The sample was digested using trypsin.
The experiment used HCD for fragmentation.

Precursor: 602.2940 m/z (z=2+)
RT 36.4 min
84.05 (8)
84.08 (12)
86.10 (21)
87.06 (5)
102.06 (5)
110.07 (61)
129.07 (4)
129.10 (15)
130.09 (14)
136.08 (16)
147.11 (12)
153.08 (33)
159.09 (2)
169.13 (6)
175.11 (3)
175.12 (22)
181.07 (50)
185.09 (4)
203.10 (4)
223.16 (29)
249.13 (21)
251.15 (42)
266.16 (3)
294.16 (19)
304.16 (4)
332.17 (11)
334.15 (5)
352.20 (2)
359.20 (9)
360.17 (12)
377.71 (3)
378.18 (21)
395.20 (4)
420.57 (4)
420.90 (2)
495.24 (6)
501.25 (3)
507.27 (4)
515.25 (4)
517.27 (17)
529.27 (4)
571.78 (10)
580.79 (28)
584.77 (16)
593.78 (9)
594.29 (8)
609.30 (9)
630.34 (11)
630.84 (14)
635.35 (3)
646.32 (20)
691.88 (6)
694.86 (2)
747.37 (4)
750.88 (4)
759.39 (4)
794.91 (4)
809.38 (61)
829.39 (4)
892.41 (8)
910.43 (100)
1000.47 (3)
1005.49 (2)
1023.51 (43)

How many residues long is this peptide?
Residues: 9.

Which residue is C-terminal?
Arginine, symbol R.

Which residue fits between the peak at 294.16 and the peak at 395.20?
Gap 101.04: threonine (T), residue mass 101.05.

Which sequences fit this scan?
[Carbamyl]-HLTYENVER
Probability: 99%

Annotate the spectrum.
84.05  immonium E-18
86.10  immonium L/I
87.06  immonium N
102.06  immonium E
110.07  immonium H
136.08  immonium Y
153.08  a1
175.12  y1
181.07  b1
266.16  a2
294.16  b2
304.16  y2
395.20  b3
517.27  y4
593.78  p-17^2+
646.32  y5
809.38  y6
892.41  y7-18
910.43  y7
1023.51  y8

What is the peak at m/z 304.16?
The peak at m/z 304.16 belongs to y2, i.e. the last 2 residues (ER), charge 1+.

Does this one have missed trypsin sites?
Zero missed sites.